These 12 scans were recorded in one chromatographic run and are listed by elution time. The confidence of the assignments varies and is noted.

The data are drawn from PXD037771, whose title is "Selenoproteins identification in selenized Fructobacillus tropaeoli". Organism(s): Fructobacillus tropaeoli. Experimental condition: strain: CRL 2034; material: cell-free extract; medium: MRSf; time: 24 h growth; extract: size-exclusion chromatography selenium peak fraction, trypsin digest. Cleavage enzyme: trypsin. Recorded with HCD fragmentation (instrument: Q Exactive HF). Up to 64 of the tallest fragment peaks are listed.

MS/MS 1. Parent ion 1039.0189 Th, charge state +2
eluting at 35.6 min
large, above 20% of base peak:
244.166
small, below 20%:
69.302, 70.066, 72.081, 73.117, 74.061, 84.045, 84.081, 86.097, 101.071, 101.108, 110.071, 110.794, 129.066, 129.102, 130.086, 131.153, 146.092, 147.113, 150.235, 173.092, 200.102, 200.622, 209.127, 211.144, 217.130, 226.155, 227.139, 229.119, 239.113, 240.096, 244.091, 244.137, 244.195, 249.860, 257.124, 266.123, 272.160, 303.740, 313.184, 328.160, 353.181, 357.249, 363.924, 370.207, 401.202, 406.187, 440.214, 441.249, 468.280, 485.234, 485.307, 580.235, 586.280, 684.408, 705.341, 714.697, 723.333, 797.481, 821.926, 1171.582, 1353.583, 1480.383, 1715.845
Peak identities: 147.113 -> y1, 244.166 -> y2, 357.249 -> y3, 485.307 -> y4, 684.408 -> y6, 797.481 -> y7, 173.092 -> b2, 272.160 -> b3, 401.202 -> b4, 586.280 -> b6, 723.333 -> b7, 129.102 -> y1-H2O, 130.086 -> y1-NH3, 226.155 -> y2-H2O, 227.139 -> y2-NH3, 468.280 -> y4-NH3, 705.341 -> b7-H2O, 74.061 -> a1, 200.102 -> int AQ, 211.144 -> int LP, 229.119 -> int VE, 244.091 -> int EN, 257.124 -> int QQ, 266.123 -> int HQ, 313.184 -> int LAQ, 328.160 -> int AQQ, 370.207 -> int QQL, 70.066 -> P immonium, 72.081 -> V immonium, 84.045 -> E-H2O immonium, 84.081 -> K-NH3 immonium, 86.097 -> L/I immonium, 101.071 -> Q immonium, 101.108 -> K immonium, 110.071 -> H immonium
Interpretation: TAVENAHQEQGDLAQQLPK
Reliability: near certain
Competing matches: nothing close
Chemical formula: C87H141N27O32
Calculated monoisotopic mass: 2076.0236 Da
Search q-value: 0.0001

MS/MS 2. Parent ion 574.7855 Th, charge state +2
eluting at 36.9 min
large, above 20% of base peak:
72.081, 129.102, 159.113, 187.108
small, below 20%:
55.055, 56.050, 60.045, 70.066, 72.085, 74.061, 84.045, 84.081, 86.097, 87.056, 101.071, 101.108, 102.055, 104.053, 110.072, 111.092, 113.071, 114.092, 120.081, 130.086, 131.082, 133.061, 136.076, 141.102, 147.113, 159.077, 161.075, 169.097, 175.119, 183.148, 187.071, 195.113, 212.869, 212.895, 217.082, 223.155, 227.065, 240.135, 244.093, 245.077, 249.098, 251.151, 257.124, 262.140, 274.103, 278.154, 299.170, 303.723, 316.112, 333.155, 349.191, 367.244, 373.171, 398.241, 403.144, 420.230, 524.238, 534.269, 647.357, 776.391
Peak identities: 147.113 -> y1, 278.154 -> y2, 349.191 -> y3, 420.230 -> y4, 534.269 -> y5, 647.357 -> y6, 776.391 -> y7, 187.108 -> b2, 373.171 -> b4, 129.102 -> y1-H2O, 130.086 -> y1-NH3, 169.097 -> b2-H2O, 240.135 -> b3-H2O, 159.113 -> a2, 131.082 -> int SA-CO, 159.077 -> int SA, 187.071 -> int AD, 217.082 -> int DE-CO, 227.065 -> int DE-H2O, 245.077 -> int DE, 257.124 -> int NAA, 274.103 -> int SAD, 299.170 -> int INA, 316.112 -> int ADE, 403.144 -> int SADE, 60.045 -> S immonium, 72.081 -> V immonium, 84.045 -> E-H2O immonium, 84.081 -> K-NH3 immonium, 86.097 -> L/I immonium, 87.056 -> N immonium, 101.108 -> K immonium, 102.055 -> E immonium, 104.053 -> M immonium
Interpretation: VSADEINAAMK
Reliability: near certain
Competing matches: nothing close
Chemical formula: C47H81N13O18S
Calculated monoisotopic mass: 1147.5543 Da
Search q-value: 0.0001

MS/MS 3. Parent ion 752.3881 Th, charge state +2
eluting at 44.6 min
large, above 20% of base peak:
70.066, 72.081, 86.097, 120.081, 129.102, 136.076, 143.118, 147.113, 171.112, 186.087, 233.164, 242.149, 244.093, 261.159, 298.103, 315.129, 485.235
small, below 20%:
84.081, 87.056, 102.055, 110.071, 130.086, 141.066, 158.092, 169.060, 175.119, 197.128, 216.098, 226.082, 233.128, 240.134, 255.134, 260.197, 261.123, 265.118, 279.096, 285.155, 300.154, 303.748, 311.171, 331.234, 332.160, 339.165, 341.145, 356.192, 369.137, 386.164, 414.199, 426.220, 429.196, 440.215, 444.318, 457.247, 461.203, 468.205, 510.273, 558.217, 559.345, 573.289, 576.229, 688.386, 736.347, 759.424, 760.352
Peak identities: 147.113 -> y1, 260.197 -> y2, 331.234 -> y3, 444.318 -> y4, 559.345 -> y5, 688.386 -> y6, 759.424 -> y7, 510.273 -> y9++, 171.112 -> b2, 242.149 -> b3, 356.192 -> b4, 485.235 -> b5, 129.102 -> y1-H2O, 130.086 -> y1-NH3, 339.165 -> b4-NH3, 468.205 -> b5-NH3, 143.118 -> a2, 158.092 -> int AN-CO, 186.087 -> int AN, 216.098 -> int NE-CO, 226.082 -> int NE-H2O, 233.128 -> int PY-CO, 244.093 -> int NE, 261.123 -> int PY, 285.155 -> int VAN, 300.154 -> int DIA, 315.129 -> int ANE, 332.160 -> int PYA, 341.145 -> int NEP, 414.199 -> int VANE, 429.196 -> int AEDI, 461.203 -> int EPYA, 576.229 -> int PYAED, 70.066 -> P immonium, 72.081 -> V immonium, 84.081 -> K-NH3 immonium, 86.097 -> L/I immonium, 87.056 -> N immonium, 102.055 -> E immonium, 136.076 -> Y immonium
Interpretation: AVANEPYAEDIAIK
Reliability: near certain
Competing matches: nothing close
Chemical formula: C67H106N16O23
Calculated monoisotopic mass: 1502.7617 Da
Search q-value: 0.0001

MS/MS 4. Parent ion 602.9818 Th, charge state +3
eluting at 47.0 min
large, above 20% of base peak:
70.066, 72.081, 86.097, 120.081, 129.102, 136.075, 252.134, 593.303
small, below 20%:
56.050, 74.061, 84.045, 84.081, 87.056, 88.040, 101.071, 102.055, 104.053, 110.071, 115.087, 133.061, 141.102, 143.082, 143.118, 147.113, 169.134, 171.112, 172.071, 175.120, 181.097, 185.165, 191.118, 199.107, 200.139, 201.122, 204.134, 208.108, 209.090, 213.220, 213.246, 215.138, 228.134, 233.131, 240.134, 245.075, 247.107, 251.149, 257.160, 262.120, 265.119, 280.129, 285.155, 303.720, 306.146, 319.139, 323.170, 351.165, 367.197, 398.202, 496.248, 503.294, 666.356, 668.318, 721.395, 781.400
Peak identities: 175.120 -> y1, 496.248 -> y4, 593.303 -> y5, 721.395 -> y6, 208.108 -> b2-H2O, 209.090 -> b2-NH3, 280.129 -> b3-NH3, 351.165 -> b4-NH3, 668.318 -> b7-H2O, 781.400 -> b8-H2O, 101.071 -> a1, 115.087 -> int AA-CO, 143.082 -> int AA, 143.118 -> int GL-CO, 171.112 -> int GL, 172.071 -> int NG, 181.097 -> int PT-H2O, 199.107 -> int PT, 240.134 -> int PAA, 247.107 -> int TY-H2O, 262.120 -> int FN, 265.119 -> int TY, 285.155 -> int NGL, 319.139 -> int FNG, 70.066 -> P immonium, 72.081 -> V immonium, 74.061 -> T immonium, 84.045 -> Q-NH3 immonium, 84.081 -> K-NH3 immonium, 86.097 -> L/I immonium, 87.056 -> N immonium, 104.053 -> M immonium, 120.081 -> F immonium, 136.075 -> Y immonium
Interpretation: QPAAFNGLVGMKPTYGR
Reliability: very likely
Competing matches: nothing close
Chemical formula: C81H127N23O22S
Calculated monoisotopic mass: 1805.9247 Da
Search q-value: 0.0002

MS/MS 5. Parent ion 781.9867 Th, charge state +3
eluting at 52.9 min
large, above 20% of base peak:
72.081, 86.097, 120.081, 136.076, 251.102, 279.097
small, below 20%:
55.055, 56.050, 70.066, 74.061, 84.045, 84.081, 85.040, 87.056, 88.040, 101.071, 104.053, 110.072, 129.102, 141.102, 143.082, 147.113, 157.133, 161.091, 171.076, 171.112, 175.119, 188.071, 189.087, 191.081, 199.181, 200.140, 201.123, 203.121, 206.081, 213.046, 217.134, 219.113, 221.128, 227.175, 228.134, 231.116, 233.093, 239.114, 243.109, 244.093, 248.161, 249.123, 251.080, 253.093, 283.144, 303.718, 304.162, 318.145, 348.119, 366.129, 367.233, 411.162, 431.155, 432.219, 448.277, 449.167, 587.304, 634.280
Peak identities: 175.119 -> y1, 304.162 -> y2, 432.219 -> y3, 634.280 -> y5, 279.097 -> b2, 366.129 -> b3, 348.119 -> b3-H2O, 449.167 -> b4-H2O, 88.040 -> a1, 251.102 -> a2, 161.091 -> int ST-CO, 171.076 -> int ST-H2O, 189.087 -> int ST, 221.128 -> int TF-CO, 239.114 -> int TH, 244.093 -> int DQ, 249.123 -> int TF, 253.093 -> int HD, 411.162 -> int GTHD, 74.061 -> T immonium, 84.045 -> E-H2O immonium, 87.056 -> N immonium, 101.071 -> Q immonium, 110.072 -> H immonium, 120.081 -> F immonium, 136.076 -> Y immonium
Interpretation: DYSTFYGTHDFFNDSDQER
Reliability: very likely
Competing matches: nothing close
Chemical formula: C103H134N26O38
Calculated monoisotopic mass: 2342.9352 Da
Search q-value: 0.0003

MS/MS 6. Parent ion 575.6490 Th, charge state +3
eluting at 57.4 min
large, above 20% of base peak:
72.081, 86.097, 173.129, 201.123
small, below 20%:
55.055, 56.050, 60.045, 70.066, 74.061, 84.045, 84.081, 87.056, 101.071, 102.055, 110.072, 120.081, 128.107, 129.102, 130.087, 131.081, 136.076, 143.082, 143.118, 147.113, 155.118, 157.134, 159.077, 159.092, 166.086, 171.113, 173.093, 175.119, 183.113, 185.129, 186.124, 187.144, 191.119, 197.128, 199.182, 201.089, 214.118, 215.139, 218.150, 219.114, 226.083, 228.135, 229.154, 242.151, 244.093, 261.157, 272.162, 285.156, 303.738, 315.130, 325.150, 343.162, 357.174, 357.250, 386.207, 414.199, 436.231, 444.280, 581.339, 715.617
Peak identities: 147.113 -> y1, 74.061 -> y1++, 357.250 -> y3, 444.280 -> y4, 581.339 -> y5, 201.123 -> b2, 272.162 -> b3, 129.102 -> y1-H2O, 130.087 -> y1-NH3, 183.113 -> b2-H2O, 173.129 -> a2, 143.118 -> int VA-CO, 157.134 -> int AL-CO, 171.113 -> int VA, 173.093 -> int AE-CO, 185.129 -> int AL, 186.124 -> int NV-CO, 191.119 -> int AF-CO, 201.089 -> int AE, 214.118 -> int NV, 219.114 -> int AF, 226.083 -> int EN-H2O, 242.151 -> int LQ, 244.093 -> int EN, 285.156 -> int NVA, 315.130 -> int AEN, 325.150 -> int ENV-H2O, 343.162 -> int ENV, 414.199 -> int VAEN, 60.045 -> S immonium, 70.066 -> P immonium, 72.081 -> V immonium, 84.045 -> E-H2O immonium, 84.081 -> K-NH3 immonium, 86.097 -> L/I immonium, 87.056 -> N immonium, 101.071 -> Q immonium, 102.055 -> E immonium, 110.072 -> H immonium, 120.081 -> F immonium
Interpretation: TVAENVAFALQHSPLK
Reliability: very likely
Competing matches: nothing close
Chemical formula: C78H125N21O23
Calculated monoisotopic mass: 1723.9257 Da
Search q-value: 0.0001

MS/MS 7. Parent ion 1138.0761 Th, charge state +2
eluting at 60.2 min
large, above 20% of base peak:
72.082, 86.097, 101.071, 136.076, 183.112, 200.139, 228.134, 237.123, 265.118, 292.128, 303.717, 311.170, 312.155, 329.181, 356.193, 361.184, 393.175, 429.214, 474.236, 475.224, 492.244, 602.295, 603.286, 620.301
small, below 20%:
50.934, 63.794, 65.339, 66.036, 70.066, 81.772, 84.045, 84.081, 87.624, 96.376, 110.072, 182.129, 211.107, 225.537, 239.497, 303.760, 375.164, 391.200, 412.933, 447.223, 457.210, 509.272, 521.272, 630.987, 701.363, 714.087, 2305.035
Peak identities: 361.184 -> y3, 228.134 -> b2, 329.181 -> b3, 492.244 -> b4, 620.301 -> b5, 211.107 -> b2-NH3, 311.170 -> b3-H2O, 312.155 -> b3-NH3, 474.236 -> b4-H2O, 602.295 -> b5-H2O, 701.363 -> b6-H2O, 101.071 -> a1, 200.139 -> a2, 237.123 -> int TY-CO, 265.118 -> int TY, 292.128 -> int YQ, 375.164 -> int TYQ-H2O, 391.200 -> int YQV, 393.175 -> int TYQ, 70.066 -> P immonium, 72.082 -> V immonium, 84.045 -> E-H2O immonium, 86.097 -> L/I immonium, 136.076 -> Y immonium
Interpretation: QVTYQVPPTWLALSSQDGER
Reliability: very likely
Competing matches: nothing close
Chemical formula: C101H155N27O33
Calculated monoisotopic mass: 2274.1281 Da
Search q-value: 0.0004

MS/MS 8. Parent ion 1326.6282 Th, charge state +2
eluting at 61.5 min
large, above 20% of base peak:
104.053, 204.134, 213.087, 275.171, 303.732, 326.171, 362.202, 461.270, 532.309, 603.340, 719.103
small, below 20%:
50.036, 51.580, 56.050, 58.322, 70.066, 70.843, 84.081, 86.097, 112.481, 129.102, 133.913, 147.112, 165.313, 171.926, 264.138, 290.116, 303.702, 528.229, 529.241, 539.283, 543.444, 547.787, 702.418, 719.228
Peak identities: 147.112 -> y1, 204.134 -> y2, 275.171 -> y3, 362.202 -> y4, 461.270 -> y5, 532.309 -> y6, 603.340 -> y7, 702.418 -> y8, 290.116 -> b3, 129.102 -> y1-H2O, 213.087 -> int PD, 326.171 -> int PDL, 528.229 -> int PDLSD, 70.066 -> P immonium, 84.081 -> K-NH3 immonium, 86.097 -> L/I immonium, 104.053 -> M immonium
Interpretation: TGMPDLSDDQISGYDNQIVAAVSAGK
Reliability: very likely
Competing matches: nothing close
Chemical formula: C111H178N30O43S
Calculated monoisotopic mass: 2651.2385 Da
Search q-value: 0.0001

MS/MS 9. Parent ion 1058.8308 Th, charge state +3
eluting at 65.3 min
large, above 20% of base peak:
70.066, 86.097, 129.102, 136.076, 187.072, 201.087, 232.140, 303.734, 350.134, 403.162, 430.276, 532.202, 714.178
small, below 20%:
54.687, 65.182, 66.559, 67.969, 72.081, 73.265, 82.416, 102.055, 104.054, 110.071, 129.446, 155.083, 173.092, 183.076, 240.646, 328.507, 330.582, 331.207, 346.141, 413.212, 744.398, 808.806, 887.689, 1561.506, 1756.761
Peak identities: 232.140 -> y2, 331.207 -> y3, 430.276 -> y4, 744.398 -> y8, 201.087 -> b2, 183.076 -> b2-H2O, 346.141 -> b3-H2O, 403.162 -> b4-H2O, 532.202 -> b5-H2O, 102.055 -> a1, 173.092 -> a2, 187.072 -> int GE, 350.134 -> int YGE, 70.066 -> P immonium, 72.081 -> V immonium, 86.097 -> L/I immonium, 104.054 -> M immonium, 110.071 -> H immonium, 136.076 -> Y immonium
Interpretation: EAYGEMLATLPSHEVQAMIDEDGGAEVVGR
Reliability: toss-up
Competing matches: nothing close

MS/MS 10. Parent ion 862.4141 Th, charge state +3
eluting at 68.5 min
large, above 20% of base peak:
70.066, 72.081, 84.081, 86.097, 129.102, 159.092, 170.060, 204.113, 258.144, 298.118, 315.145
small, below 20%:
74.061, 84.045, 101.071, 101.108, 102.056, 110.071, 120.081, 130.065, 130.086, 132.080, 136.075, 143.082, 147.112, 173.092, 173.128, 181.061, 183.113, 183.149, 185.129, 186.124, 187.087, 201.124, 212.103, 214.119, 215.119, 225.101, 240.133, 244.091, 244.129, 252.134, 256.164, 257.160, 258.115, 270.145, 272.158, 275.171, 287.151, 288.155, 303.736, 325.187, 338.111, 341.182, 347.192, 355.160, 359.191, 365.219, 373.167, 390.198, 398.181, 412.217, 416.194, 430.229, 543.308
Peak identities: 147.112 -> y1, 74.061 -> y1++, 275.171 -> y2, 390.198 -> y3, 315.145 -> b2, 416.194 -> b3, 129.102 -> y1-H2O, 130.086 -> y1-NH3, 257.160 -> y2-H2O, 258.144 -> y2-NH3, 373.167 -> y3-NH3, 187.087 -> y3-NH3++, 298.118 -> b2-NH3, 398.181 -> b3-H2O, 287.151 -> a2, 143.082 -> int AA, 173.092 -> int TA, 173.128 -> int SI-CO, 183.113 -> int SI-H2O, 201.124 -> int SI, 244.091 -> int DQ, 244.129 -> int TAA, 84.045 -> E-H2O immonium, 84.081 -> K-NH3 immonium, 86.097 -> L/I immonium, 101.071 -> Q immonium, 101.108 -> K immonium, 102.056 -> E immonium, 110.071 -> H immonium, 120.081 -> F immonium, 136.075 -> Y immonium, 159.092 -> W immonium
Interpretation: WQTAAGSIDIFSHLTEQYFDQK
Reliability: toss-up
Competing matches: nothing close

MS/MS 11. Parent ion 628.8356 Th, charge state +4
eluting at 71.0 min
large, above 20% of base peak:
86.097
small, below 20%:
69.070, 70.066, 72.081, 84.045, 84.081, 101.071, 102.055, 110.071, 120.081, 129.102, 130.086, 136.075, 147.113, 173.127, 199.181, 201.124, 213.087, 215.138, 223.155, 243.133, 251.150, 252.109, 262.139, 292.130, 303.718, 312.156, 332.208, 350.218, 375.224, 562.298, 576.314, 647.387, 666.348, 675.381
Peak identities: 147.113 -> y1, 262.139 -> y2, 375.224 -> y3, 666.348 -> y5, 251.150 -> b2, 350.218 -> b3, 562.298 -> b5, 675.381 -> b6, 129.102 -> y1-H2O, 130.086 -> y1-NH3, 332.208 -> b3-H2O, 223.155 -> a2, 647.387 -> a6, 173.127 -> int SI-CO, 201.124 -> int SI, 213.087 -> int PD, 215.138 -> int IE-CO, 243.133 -> int IE, 252.109 -> int NH, 292.130 -> int YQ, 312.156 -> int VPD, 70.066 -> P immonium, 72.081 -> V immonium, 84.045 -> E-H2O immonium, 84.081 -> K-NH3 immonium, 86.097 -> L/I immonium, 101.071 -> Q immonium, 102.055 -> E immonium, 110.071 -> H immonium, 136.075 -> Y immonium
Interpretation: HIVPDIIESINHHLDLYQLDK
Reliability: very likely
Competing matches: nothing close
Chemical formula: C114H178N30O34
Calculated monoisotopic mass: 2511.3122 Da
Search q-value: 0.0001

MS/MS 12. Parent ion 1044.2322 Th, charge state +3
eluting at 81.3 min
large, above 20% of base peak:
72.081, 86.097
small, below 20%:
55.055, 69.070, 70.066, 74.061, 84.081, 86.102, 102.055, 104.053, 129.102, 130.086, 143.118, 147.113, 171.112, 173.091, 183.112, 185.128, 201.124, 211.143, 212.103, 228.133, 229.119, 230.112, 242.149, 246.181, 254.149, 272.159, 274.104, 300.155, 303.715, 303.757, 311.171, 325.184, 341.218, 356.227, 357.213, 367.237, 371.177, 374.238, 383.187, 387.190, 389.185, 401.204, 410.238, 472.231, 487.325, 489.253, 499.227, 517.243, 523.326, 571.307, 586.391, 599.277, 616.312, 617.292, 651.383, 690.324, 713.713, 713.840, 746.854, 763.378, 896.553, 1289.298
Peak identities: 147.113 -> y1, 74.061 -> y1++, 246.181 -> y2, 374.238 -> y3, 487.325 -> y4, 586.391 -> y5, 896.553 -> y8, 389.185 -> b4, 517.243 -> b5, 616.312 -> b6, 763.378 -> b7, 130.086 -> y1-NH3, 356.227 -> y3-H2O, 357.213 -> y3-NH3, 371.177 -> b4-H2O, 499.227 -> b5-H2O, 129.102 -> a2, 143.118 -> int AV-CO, 171.112 -> int AV, 173.091 -> int TA, 183.112 -> int VT-H2O, 185.128 -> int IA, 201.124 -> int VT, 212.103 -> int PN, 228.133 -> int QV, 229.119 -> int VE, 230.112 -> int TQ, 242.149 -> int LQ, 254.149 -> int AVT-H2O, 272.159 -> int AVT, 274.104 -> int ESG, 300.155 -> int GEL, 311.171 -> int PNV, 341.218 -> int VLQ, 387.190 -> int SGEL, 401.204 -> int TAVE, 410.238 -> int PNVV, 523.326 -> int PNVVL, 651.383 -> int PNVVLQ, 70.066 -> P immonium, 72.081 -> V immonium, 84.081 -> K-NH3 immonium, 86.097 -> L/I immonium, 102.055 -> E immonium, 104.053 -> M immonium
Interpretation: VGMTQVFTESGELIAVTAVEATPNVVLQVK
Reliability: very likely
Competing matches: nothing close
Chemical formula: C139H232N34O45S
Calculated monoisotopic mass: 3129.6632 Da
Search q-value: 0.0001